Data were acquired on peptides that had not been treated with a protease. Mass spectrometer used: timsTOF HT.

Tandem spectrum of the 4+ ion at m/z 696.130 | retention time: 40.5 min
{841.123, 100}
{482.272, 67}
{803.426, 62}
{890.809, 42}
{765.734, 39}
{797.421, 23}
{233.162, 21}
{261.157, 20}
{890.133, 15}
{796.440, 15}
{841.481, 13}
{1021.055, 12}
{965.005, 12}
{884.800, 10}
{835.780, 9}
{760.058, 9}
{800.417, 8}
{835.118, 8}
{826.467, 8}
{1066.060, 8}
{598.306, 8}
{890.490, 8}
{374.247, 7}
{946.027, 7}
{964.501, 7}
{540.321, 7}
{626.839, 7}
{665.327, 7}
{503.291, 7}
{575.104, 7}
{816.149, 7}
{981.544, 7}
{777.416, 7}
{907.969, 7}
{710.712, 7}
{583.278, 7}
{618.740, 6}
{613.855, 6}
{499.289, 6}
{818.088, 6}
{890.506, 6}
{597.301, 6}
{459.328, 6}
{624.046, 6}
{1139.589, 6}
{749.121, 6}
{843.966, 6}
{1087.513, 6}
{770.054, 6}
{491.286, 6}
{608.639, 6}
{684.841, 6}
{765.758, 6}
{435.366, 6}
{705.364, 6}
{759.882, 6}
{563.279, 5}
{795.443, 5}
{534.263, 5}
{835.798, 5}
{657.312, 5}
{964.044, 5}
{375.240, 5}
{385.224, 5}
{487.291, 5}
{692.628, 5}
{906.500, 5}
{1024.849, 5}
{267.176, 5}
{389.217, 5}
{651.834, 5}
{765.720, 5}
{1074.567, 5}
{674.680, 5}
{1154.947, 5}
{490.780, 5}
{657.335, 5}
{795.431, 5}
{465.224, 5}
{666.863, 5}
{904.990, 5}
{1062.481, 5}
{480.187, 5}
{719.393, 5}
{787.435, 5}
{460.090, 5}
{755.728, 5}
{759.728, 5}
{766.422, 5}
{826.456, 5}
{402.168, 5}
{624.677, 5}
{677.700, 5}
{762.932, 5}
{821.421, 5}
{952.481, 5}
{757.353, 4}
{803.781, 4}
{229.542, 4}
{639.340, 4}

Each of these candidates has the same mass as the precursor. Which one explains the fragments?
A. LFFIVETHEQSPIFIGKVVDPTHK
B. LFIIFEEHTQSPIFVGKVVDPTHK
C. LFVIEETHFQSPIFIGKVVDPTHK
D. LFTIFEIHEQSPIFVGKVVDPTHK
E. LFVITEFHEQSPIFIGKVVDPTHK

Choice B (LFIIFEEHTQSPIFVGKVVDPTHK).

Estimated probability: 99%
Peak assignments:
233.162 → a2
261.157 → b2
374.247 → b3
385.224 → y3
389.217 → y7-H2O(2+)
482.272 → y4
490.780 → y9(2+)
491.286 → y9(2+) M+1
503.291 → internal IIFE
540.321 → y10(2+)
597.301 → y5
613.855 → y11(2+)
765.734 → y20(3+)
777.416 → y7-H2O
795.431 → y7
803.426 → y21(3+)
826.467 → y15(2+)
841.123 → y22(3+)
890.133 → y23(3+)
906.500 → y8-NH3
1066.060 → y19-NH3(2+)
1074.567 → y19(2+)
1139.589 → y20-NH3(2+)